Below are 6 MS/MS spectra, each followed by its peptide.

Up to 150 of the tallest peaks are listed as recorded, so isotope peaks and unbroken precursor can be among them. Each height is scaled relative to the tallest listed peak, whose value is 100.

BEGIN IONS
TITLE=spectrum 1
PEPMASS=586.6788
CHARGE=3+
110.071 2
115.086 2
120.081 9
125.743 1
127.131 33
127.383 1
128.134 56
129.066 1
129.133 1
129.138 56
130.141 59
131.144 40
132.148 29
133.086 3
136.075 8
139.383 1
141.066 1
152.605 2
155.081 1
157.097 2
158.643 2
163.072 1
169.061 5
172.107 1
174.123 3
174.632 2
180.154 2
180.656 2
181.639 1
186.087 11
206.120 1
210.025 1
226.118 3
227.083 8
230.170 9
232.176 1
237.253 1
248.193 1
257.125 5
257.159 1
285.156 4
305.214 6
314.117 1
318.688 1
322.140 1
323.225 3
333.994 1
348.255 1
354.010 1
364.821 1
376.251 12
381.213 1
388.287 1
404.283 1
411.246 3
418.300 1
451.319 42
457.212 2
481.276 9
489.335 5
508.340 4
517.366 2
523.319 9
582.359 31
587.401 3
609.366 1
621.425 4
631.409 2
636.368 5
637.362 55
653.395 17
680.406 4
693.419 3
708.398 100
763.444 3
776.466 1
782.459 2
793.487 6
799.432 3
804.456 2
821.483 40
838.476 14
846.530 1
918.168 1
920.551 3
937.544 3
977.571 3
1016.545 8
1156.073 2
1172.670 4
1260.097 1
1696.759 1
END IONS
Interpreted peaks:
b4: 708.398
reporter: 130.141
reporter: 128.134
reporter: 129.138
b3: 637.362
y1: 451.319
reporter: 131.144
b5: 821.483
reporter: 127.131
y2: 582.359
reporter: 132.148
y3: 653.395
y5: 838.476
b1: 376.251
internal-NA: 186.087
immonium F: 120.081
b2: 523.319
whole tag: 305.214
a5: 793.487
y3-NH3: 636.368
internal-GQA: 257.125
a4: 680.406
internal-VGQ: 285.156
y6: 937.544
y4-H2O: 763.444
b7: 977.571
b6: 920.551
b5-NH3: 804.456
internal-VG: 157.097
a1: 348.255
a3: 609.366
reporter: 129.133
y3-NH3^2: 318.688
Putative peptide: (tmtpro)-AFNALVGQAMK(tmtpro) (99%)
Modifications: a TMTpro tag on the N-terminus and a TMTpro tag on K11
Precursor error: -0.5 ppm
Intensity explained: 83%
Cleavages seen: 10 of 10
Precursor neutral mass: 1757.015 Da

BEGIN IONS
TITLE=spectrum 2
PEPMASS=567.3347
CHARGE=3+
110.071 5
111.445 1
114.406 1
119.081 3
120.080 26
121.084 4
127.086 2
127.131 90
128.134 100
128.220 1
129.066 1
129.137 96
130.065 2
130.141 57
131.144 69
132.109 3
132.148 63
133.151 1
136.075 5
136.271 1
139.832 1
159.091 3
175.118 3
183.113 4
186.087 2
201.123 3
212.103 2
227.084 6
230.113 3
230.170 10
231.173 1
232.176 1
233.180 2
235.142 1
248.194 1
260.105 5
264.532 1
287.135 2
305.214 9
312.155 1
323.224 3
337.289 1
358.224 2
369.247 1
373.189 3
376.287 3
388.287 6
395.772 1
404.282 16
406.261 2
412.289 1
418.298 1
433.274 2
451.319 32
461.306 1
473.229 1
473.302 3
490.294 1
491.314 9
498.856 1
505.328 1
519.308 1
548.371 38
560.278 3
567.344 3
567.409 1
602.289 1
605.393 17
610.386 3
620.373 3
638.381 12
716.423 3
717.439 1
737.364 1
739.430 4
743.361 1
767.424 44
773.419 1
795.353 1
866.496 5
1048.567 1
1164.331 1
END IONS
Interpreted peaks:
reporter: 128.134
reporter: 129.137
reporter: 127.131
reporter: 131.144
reporter: 132.148
reporter: 130.141
b4: 767.424
y2: 548.371
y1: 451.319
immonium F: 120.080
y3: 605.393
b1: 404.282
b3: 638.381
b2: 491.314
whole tag: 305.214
b5: 866.496
internal-VT-H2O: 183.113
immonium F M+1: 121.084
a4: 739.430
internal-TQ: 230.113
a3: 610.386
internal-VT: 201.123
b2-H2O: 473.302
b3-H2O: 620.373
y4-NH3: 716.423
a1: 376.287
internal-TQ-H2O: 212.103
internal-QG: 186.087
internal-TQG: 287.135
reporter: 133.151
Putative peptide: (tmtpro)-VSFEVTQGPK(tmtpro) (99%)
Modifications: a TMTpro tag on the N-terminus and a TMTpro tag on K10
Precursor error: +1.2 ppm
Intensity explained: 87%
Cleavages seen: 8 of 9
Precursor neutral mass: 1698.982 Da

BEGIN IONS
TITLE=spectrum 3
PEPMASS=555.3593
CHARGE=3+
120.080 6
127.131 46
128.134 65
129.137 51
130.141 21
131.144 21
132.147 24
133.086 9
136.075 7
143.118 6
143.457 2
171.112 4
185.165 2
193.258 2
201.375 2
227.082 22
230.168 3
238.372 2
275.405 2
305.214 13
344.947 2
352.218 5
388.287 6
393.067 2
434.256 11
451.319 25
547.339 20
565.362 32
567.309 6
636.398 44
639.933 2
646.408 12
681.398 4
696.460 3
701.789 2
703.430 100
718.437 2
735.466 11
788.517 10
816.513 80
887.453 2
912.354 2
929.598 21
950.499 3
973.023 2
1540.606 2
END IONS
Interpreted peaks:
b4: 703.430
b5: 816.513
reporter: 128.134
reporter: 129.137
reporter: 127.131
y3: 636.398
y2: 565.362
y1: 451.319
reporter: 132.147
b6: 929.598
reporter: 131.144
reporter: 130.141
b2: 547.339
whole tag: 305.214
b3: 646.408
y4: 735.466
b1: 434.256
a5: 788.517
internal-GL-CO: 143.118
internal-GL: 171.112
y4-NH3: 718.437
Putative peptide: (tmtpro)-ELVGLLVANK(tmtpro) (99%)
Modifications: a TMTpro tag on the N-terminus and a TMTpro tag on K10
Precursor error: +1.9 ppm
Intensity explained: 85%
Cleavages seen: 9 of 9
Precursor neutral mass: 1663.056 Da

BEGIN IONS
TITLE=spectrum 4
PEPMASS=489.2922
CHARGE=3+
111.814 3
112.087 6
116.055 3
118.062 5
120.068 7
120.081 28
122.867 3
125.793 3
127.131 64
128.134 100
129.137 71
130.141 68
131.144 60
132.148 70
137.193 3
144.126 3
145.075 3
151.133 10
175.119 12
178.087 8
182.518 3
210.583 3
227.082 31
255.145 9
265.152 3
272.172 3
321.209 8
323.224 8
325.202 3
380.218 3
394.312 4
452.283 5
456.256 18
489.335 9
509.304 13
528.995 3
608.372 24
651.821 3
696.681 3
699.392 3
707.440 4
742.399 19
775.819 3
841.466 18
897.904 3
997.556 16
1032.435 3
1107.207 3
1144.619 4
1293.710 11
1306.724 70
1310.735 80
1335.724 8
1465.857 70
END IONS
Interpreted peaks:
reporter: 128.134
reporter: 129.137
p: 1465.857
reporter: 132.148
reporter: 130.141
reporter: 127.131
reporter: 131.144
immonium F: 120.081
b3: 608.372
y6-NH3: 742.399
y4: 456.256
y7-NH3: 841.466
y9-NH3: 997.556
b2: 509.304
y1: 175.119
y2-NH3: 255.145
immonium R-NH3: 112.087
b1: 452.283
b4: 707.440
y6^2: 380.218
y2: 272.172
Putative peptide: (tmtpro)-FGVVFRPSPR (99%)
Modifications: a TMTpro tag on the N-terminus
Precursor error: +1.5 ppm
Intensity explained: 68%
Cleavages seen: 7 of 9
Precursor neutral mass: 1464.855 Da

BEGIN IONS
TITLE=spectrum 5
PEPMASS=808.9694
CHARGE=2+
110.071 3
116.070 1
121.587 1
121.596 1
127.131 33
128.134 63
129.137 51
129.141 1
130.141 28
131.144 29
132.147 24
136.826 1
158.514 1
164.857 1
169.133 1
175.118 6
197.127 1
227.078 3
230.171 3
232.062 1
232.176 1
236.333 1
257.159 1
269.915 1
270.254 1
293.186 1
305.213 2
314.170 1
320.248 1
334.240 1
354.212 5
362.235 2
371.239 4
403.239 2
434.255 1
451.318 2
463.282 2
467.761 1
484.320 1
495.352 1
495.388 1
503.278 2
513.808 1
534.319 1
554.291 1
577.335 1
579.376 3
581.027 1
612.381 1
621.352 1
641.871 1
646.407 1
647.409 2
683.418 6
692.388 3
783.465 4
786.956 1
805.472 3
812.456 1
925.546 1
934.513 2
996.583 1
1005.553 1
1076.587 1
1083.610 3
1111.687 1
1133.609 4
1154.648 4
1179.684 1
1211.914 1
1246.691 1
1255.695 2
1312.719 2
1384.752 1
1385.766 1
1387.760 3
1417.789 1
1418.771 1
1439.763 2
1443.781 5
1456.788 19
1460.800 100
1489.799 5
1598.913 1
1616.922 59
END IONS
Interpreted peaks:
reporter: 128.134
p: 1616.922
reporter: 129.137
reporter: 127.131
reporter: 131.144
reporter: 130.141
reporter: 132.147
y7: 683.418
y1: 175.118
y3-NH3: 354.212
b10: 1133.609
y3: 371.239
y12: 1154.648
b5: 692.388
y11: 1083.610
b6: 805.472
b7: 934.513
whole tag: 305.213
b2: 463.282
y13: 1255.695
b1: 362.235
b8: 1005.553
y6: 612.381
y10: 996.583
b4: 621.352
b11: 1246.691
b3: 534.319
y8: 812.456
y9: 925.546
y2-NH3: 257.159
a1: 334.240
b9: 1076.587
y4: 484.320
reporter: 129.141
Putative peptide: (tmtpro)-GTASAIEAAGIPVR (99%)
Modifications: a TMTpro tag on the N-terminus
Precursor error: +1.5 ppm
Intensity explained: 66%
Cleavages seen: 12 of 13
Precursor neutral mass: 1615.924 Da

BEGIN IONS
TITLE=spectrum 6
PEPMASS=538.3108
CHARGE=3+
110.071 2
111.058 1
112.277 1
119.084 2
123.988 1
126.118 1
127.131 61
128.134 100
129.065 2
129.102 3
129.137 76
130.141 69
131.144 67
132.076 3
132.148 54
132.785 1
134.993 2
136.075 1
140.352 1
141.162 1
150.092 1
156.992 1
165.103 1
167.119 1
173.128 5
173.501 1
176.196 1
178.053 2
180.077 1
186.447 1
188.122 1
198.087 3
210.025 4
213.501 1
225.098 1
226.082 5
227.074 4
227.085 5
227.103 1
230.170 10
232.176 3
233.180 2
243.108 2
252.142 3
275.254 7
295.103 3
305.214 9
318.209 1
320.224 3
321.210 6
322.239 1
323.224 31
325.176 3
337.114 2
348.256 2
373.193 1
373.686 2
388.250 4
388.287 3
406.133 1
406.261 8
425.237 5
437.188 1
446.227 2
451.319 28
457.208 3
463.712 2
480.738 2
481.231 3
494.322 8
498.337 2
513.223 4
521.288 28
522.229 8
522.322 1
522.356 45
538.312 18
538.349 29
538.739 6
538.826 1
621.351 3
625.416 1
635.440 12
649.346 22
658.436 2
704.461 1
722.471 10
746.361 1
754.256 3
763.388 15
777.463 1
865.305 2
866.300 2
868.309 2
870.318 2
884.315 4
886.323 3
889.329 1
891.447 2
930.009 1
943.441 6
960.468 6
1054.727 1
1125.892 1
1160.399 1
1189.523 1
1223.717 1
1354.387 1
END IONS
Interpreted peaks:
reporter: 128.134
reporter: 129.137
reporter: 130.141
reporter: 131.144
reporter: 127.131
reporter: 132.148
y2: 522.356
b2: 521.288
y1: 451.319
b3: 649.346
p^3: 538.312
b4: 763.388
y3: 635.440
y4: 722.471
whole tag: 305.214
b1: 406.261
b6-H2O: 960.468
a3: 621.351
b5: 891.447
internal-QN: 243.108
y4-H2O: 704.461
b4-NH3: 746.361
reporter: 126.118
Putative peptide: (tmtpro)-TDQNQSLAK(tmtpro) (99%)
Modifications: a TMTpro tag on the N-terminus and a TMTpro tag on K9
Precursor error: +1.8 ppm
Intensity explained: 71%
Cleavages seen: 8 of 8
Precursor neutral mass: 1611.911 Da

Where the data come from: Protease for the digest: trypsin. The instrument used was Orbitrap Exploris 480. Processing: isotope clusters collapsed and converted to charge 1; other peaks left as measured.